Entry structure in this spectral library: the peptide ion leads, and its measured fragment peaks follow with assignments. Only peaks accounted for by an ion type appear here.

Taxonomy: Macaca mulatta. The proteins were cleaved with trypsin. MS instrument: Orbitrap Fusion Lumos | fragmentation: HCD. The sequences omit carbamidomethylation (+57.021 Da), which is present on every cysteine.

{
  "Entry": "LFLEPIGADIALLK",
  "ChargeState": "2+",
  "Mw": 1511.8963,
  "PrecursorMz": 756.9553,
  "Mz": [129.1020, 147.1127, 183.1494, 211.1444, 215.1395, 233.1652, 243.1343, 261.1603, 339.2029, 374.2451, 390.2031, 444.3196, 454.2314, 475.2923, 503.2883, 505.8169, 557.4050, 567.3170, 672.4315, 743.4669, 800.4890, 913.5753, 1010.6255, 1121.6609, 1139.6681, 1252.7560],
  "I": [0.027, 0.030, 0.089, 0.038, 0.063, 0.510, 0.167, 0.747, 0.029, 0.226, 0.078, 0.060, 0.077, 0.061, 0.069, 0.188, 0.058, 0.033, 0.035, 0.037, 0.244, 0.056, 1.000, 0.053, 0.139, 0.104],
  "annotation": ["y1-H2O", "y1", "int PI-CO", "int PI", "int LE-CO", "a2", "int LE", "b2", "int PIGA", "b3", "int FLE", "y4", "int PIGAD", "a4", "b4", "y10^2+", "y5", "int PIGADI", "y6", "y7", "y8", "y9", "y10", "y11-H2O", "y11", "y12"]
}
Probability correct: 99%

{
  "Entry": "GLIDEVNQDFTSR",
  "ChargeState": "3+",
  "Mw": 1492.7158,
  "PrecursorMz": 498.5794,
  "Mz": [143.1180, 171.1135, 358.1636, 363.1983, 368.1786, 510.2674, 625.2941, 867.3951],
  "I": [1.000, 0.310, 0.257, 0.572, 0.229, 0.698, 0.741, 0.702],
  "annotation": ["a2", "b2", "int IDE", "y3", "y6-H2O^2+", "y4", "y5", "y7"]
}
Probability correct: 99%

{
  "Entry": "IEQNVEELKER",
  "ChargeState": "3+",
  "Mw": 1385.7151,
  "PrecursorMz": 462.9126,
  "Mz": [175.1186, 215.1391, 240.0981, 243.1087, 243.1342, 258.1084, 304.1617, 328.6902, 393.2126, 402.2184, 425.2149, 432.2580, 451.7506, 508.7736, 545.3425, 563.7975, 564.2928, 572.8038, 628.3184, 637.3232, 674.3843, 785.4141, 803.4266, 902.4950, 1016.5392],
  "I": [0.265, 0.762, 0.233, 0.094, 0.317, 0.122, 0.213, 0.072, 0.121, 0.122, 0.098, 0.226, 0.112, 0.219, 0.295, 0.608, 0.880, 0.210, 0.402, 0.363, 0.440, 0.084, 1.000, 0.417, 0.370],
  "annotation": ["y1", "a2", "int EQ-H2O", "int QN", "b2", "int EQ", "y2", "y5-H2O^2+", "y6-H2O^2+", "y6^2+", "y10^3+", "y3", "y7^2+", "y8^2+", "y4", "y9-H2O^2+", "y9-NH3^2+", "y9^2+", "y10-H2O^2+", "y10^2+", "y5", "y6-H2O", "y6", "y7", "y8"]
}
Probability correct: 99%

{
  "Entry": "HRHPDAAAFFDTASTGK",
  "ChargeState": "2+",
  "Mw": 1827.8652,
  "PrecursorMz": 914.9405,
  "Mz": [204.1353, 277.1416, 294.1694, 305.1825, 392.2150, 428.7144, 463.2501, 564.3029, 633.2946, 643.3103, 674.8190, 679.3339, 785.3953, 826.4028, 846.4078, 905.9431, 906.4332, 973.4595, 1003.4935, 1150.5582, 1186.5737, 1265.5856, 1348.5975, 1398.6575, 1437.6709],
  "I": [0.324, 0.374, 0.677, 0.566, 0.676, 0.238, 0.239, 0.720, 0.353, 0.692, 0.442, 0.323, 0.316, 0.315, 0.391, 0.630, 0.495, 0.359, 0.280, 0.378, 0.541, 1.000, 0.246, 0.355, 0.458],
  "annotation": ["y2", "b2-NH3", "b2", "y3", "y4", "b8^2+", "y5", "y6", "b11^2+", "b5", "b12-H2O^2+", "y7", "b7", "y8", "y16^2+", "precursor-H2O^2+", "precursor-NH3^2+", "y9", "b9", "b10", "y12", "b11", "b12-H2O", "y14", "b13"]
}
Probability correct: 99%